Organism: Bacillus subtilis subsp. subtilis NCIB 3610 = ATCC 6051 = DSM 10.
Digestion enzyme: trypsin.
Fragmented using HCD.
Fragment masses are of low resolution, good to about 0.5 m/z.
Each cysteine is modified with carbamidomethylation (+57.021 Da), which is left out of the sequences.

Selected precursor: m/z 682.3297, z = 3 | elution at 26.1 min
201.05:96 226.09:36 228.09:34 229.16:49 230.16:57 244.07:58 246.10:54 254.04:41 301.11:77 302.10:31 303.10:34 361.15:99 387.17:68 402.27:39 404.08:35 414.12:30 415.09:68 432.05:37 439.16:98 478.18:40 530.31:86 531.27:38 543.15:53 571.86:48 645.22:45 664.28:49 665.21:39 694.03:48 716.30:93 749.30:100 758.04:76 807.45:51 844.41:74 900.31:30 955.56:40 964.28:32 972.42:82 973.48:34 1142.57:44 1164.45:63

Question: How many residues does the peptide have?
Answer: 18 amino acid residues.

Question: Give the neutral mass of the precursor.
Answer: Mass (neutral) 2043.967 Da, computed as (m/z − 1.00728) × 3.

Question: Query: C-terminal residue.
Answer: The residue is arginine (R).

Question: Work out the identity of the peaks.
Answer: y2 +KR (303.10), y3 +V (402.27), y4 +Q (530.31), y5 +D (645.22), y6 +A (716.30), y7 +Q (844.41), y8 +Q (972.42), y9++ +I (543.15), y10 +G (1142.57), y10++ (571.86), y12++ +DE (694.03), y13++ +Q (758.04), y14++ +V (807.45), y16++ +DA (900.31), b2 +MN (246.10), b3 +D (361.15), b4 +A (432.05), y8 isotope (973.48)

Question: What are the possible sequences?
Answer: MNDAVQDEGIQQADQVKR
Estimated probability: 99%